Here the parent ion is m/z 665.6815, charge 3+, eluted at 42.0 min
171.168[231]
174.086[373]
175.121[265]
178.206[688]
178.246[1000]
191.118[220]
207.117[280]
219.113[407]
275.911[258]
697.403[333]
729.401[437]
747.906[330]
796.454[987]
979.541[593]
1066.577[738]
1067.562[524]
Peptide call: NSSDPTTLISHLNIQQAR
Match confidence: 90%
Alternative assignments: none found
Mods: none; Mass error: +2.3 ppm; Cleavages seen: 6 of 17; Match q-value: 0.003; Protein: Acetylglutamate kinase (argB, M9PRT5); Neutral mass: 1994.023 Da; Order not fixed by the main ion series: N1-D4, P5-T6, T7-I9, H11-L12, N13-A17
Fragment ions: a2 at 174.086 | y1 at 175.121 | y12^2 at 697.403 | y6 at 729.401 | y14^2 at 796.454 | y8 at 979.541 | y9 at 1066.577

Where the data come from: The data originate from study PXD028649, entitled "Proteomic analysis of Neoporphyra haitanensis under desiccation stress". The sample comes from Pyropia haitanensis. Proteins were digested with trypsin. The instrument was Orbitrap Fusion Lumos, and the fragmentation method was HCD.